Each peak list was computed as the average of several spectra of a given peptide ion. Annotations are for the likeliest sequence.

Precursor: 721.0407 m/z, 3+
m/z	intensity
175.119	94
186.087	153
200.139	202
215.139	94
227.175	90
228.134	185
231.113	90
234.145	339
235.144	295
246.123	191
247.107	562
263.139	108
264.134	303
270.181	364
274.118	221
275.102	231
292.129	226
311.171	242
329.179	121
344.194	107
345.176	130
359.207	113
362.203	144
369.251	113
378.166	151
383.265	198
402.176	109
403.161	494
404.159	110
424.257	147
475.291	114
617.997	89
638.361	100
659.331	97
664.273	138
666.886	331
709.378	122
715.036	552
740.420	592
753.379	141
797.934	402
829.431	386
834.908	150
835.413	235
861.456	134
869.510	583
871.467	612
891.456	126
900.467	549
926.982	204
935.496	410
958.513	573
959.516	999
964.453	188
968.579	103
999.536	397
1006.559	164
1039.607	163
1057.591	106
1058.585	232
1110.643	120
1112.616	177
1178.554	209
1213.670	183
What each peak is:
| m/z | ion |
|---|---|
| 234.145 | y2 +SK |
| 362.203 | y3 +Q |
| 475.291 | y4 +L |
| 1006.559 | y9 |
| 666.886 | y12++ +GLR |
| 740.420 | y13++ +F |
| 797.934 | y14++ +D |
| 871.467 | y15++ +F |
| 935.496 | y16++ +Q |
| 292.129 | b2 +QY |
| 900.467 | b15++ |
| 344.194 | y3-H2O |
| 345.176 | y3-NH3 |
| 926.982 | y16-NH3++ |
| 274.118 | b2-H2O |
| 275.102 | b2-NH3 |
| 402.176 | b3-H2O |
| 403.161 | b3-NH3 |
| 664.273 | b5-H2O |
| 753.379 | b13-H2O++ |
| 834.908 | b14-H2O++ |
| 835.413 | b14-NH3++ |
| 891.456 | b15-H2O++ |
| 264.134 | a2 |
| 715.036 | precursor-H2O+++ |
| 311.171 | internal LQS-H2O |
| 329.179 | internal LQS |
| 404.159 | b3-NH3 M+1 |
Candidate: QYQFDFGLRPSLAYLQSK
Confidence: 99%
Monoisotopic mass: 2160.1004 Da
Source protein: Outer membrane porin C (ompC, P06996)
Order not fixed by the main ion series: Q1-Y2, G7-R9, P10-Y14, S17-K18

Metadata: The sample was sourced from Escherichia coli. Fragmentation was done with HCD.